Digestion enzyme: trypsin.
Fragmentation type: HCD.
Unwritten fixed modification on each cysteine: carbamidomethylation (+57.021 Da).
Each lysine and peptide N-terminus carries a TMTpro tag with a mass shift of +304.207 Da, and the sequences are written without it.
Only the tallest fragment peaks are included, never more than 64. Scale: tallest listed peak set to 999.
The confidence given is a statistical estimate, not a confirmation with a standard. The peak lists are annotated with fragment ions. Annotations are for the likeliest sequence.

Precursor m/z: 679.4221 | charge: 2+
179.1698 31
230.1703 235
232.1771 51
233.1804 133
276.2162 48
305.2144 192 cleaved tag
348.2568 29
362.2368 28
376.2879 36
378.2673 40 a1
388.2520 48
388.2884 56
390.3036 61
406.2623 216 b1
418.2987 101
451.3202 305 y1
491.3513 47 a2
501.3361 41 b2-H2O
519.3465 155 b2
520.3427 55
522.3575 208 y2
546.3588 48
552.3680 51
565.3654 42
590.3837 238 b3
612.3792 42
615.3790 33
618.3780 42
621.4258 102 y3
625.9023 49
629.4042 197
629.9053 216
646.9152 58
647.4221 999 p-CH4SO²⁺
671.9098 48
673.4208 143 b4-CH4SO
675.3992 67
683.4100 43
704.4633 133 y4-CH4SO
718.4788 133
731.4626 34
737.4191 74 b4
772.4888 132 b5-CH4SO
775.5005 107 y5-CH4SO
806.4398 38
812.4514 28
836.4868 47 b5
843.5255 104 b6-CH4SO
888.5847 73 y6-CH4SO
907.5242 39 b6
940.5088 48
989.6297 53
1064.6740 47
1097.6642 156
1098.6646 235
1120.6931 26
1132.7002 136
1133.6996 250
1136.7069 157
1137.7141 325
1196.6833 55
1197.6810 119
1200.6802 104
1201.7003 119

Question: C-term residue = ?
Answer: K, lysine.

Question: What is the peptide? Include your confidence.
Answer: TLAM(ox)VAK
Assignment confidence: very strong